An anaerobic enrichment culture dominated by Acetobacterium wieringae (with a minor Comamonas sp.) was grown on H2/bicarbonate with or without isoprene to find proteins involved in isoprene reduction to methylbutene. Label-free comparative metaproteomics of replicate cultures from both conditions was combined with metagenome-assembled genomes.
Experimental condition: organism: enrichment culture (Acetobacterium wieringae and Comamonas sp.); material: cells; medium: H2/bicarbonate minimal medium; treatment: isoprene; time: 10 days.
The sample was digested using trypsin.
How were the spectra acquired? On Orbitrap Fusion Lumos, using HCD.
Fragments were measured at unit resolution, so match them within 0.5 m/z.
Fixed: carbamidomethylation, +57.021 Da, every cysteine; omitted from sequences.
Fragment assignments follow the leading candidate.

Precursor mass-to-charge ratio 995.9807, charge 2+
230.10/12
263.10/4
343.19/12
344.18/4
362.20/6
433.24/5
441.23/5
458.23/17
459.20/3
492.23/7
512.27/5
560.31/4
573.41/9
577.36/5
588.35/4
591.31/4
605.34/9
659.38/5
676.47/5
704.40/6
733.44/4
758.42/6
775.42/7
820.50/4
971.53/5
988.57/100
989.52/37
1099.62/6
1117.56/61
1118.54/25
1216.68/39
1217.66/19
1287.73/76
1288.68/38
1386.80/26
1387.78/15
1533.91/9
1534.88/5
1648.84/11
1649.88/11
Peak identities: {"988.57": "y9", "1287.73": "y12", "1117.56": "y10", "1216.68": "y11", "1288.68": "y12 iso1", "989.52": "y9 iso1", "1386.80": "y13", "1118.54": "y10 iso1", "1217.66": "y11 iso1", "458.23": "b4", "1387.78": "y13 iso1", "230.10": "b2", "343.19": "b3", "1648.84": "y15", "1649.88": "y15 iso1", "605.34": "b5", "1533.91": "y14", "573.41": "y5", "775.42": "b7", "1099.62": "y10-H2O", "704.40": "b6", "758.42": "b7-NH3", "577.36": "a5", "676.47": "a6", "1534.88": "y14 iso1", "971.53": "y9-NH3", "441.23": "b4-NH3", "820.50": "y7", "733.44": "y6", "588.35": "b5-NH3", "459.20": "b4 iso1"}
Candidate peptides: {"NDIDFVAVEPASCPSLTR": "99%"}
Mods: only the fixed ones | Explained intensity: 93% | Backbone bonds with an ion: 11 of 17 | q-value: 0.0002 | Precursor neutral mass: 1989.947 Da